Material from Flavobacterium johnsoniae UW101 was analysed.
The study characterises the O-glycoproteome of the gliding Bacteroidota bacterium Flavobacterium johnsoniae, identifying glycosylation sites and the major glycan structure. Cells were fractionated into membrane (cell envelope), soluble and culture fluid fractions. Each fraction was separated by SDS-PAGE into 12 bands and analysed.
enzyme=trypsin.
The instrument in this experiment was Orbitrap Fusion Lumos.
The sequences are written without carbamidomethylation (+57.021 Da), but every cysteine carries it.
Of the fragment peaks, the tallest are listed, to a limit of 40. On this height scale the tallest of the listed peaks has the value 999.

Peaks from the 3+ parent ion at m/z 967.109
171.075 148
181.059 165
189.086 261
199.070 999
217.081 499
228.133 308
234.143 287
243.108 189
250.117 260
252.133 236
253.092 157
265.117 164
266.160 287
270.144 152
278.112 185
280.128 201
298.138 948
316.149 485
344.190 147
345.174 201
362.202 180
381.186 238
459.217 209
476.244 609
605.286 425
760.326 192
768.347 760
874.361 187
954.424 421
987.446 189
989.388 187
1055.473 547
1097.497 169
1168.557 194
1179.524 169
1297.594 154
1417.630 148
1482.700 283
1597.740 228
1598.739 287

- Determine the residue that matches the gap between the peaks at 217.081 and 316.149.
  Gap: 99.068 | Match: valine (V) | Residue mass: 99.068

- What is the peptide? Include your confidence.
  1. ESVINYTDDHKN[+0.9840]GKEITWYENQSK, probability 98%

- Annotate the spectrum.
  234.14 y2
362.20 y3
476.24 y4
605.29 y5
768.35 y6
954.42 y7
1055.47 y8
1168.56 y9
1297.59 y10
1482.70 y12
1597.74 y13
1097.50 y18^2+
217.08 b2
316.15 b3
344.19 y3-H2O
345.17 y3-NH3
459.22 y4-NH3
199.07 b2-H2O
298.14 b3-H2O
189.09 a2
228.13 int(IN)
243.11 int(NQ)
250.12 int(NY-CO)
253.09 int(DH)
265.12 int(YT)
266.16 int(HK)
278.11 int(NY)
381.19 int(DHK)
1598.74 y13 M+1

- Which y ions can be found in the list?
  y2, y3, y4, y5, y6, y7, y8, y9, y10, y12, y13 and y18.

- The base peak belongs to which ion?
  Peak at m/z 199.070, assigned b2-H2O: the first 2 residues (ES), charge 1+ after loss of water.

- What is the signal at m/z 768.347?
  At m/z 768.347: y6, corresponding to the last 6 residues (YENQSK), charge 1+.